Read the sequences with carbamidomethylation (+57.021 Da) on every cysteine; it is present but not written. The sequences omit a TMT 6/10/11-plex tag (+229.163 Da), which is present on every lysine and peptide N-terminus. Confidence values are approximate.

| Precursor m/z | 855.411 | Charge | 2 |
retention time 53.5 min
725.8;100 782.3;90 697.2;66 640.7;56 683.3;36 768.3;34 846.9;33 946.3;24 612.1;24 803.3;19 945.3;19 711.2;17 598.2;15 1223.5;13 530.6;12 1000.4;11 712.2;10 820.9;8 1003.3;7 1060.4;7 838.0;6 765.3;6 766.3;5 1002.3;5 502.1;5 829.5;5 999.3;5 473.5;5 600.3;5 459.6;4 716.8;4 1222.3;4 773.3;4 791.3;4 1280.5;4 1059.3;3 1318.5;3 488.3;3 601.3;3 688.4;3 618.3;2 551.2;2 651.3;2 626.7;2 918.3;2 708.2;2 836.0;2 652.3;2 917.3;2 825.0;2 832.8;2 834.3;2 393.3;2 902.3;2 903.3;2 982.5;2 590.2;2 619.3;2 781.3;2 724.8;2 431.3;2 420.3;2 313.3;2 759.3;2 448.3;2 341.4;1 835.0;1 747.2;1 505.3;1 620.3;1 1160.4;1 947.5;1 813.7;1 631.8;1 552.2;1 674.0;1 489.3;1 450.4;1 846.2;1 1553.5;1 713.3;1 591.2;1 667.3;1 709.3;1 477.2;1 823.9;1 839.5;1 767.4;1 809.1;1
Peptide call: YGTCPHGGYGLGLE [99%]
Modified residues: only the fixed ones
Molecular formula: C73[13C]4H113N18[15N]O23S
Source protein: Asparagine--tRNA ligase, cytoplasmic (Nars1, Q8BP47)
Position in protein: 519-532
Protein's organism: Mus musculus
Peak labels: y5 at 488.3, y5 13C at 489.3, b8++ at 530.6, b3 at 551.2, b9++ at 612.1, b10++ at 640.7, y6 at 651.3, a4 at 683.3, b11++ at 697.2, y7 at 708.2, y7 13C at 709.3, b4 at 711.2, b12++ at 725.8, y8 at 765.3, b13++ at 782.3, b5-NH3 at 791.3, a6 at 917.3, b6 at 945.3, y10 at 999.3, b7 at 1002.3, b8 at 1059.3, b9 at 1222.3

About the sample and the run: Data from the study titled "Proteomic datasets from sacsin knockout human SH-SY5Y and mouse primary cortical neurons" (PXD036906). Sample origin: Mus musculus. The protease used was trypsin. Fragmentation used: CID. Low-resolution MS/MS; allow 0.5 m/z on fragment masses.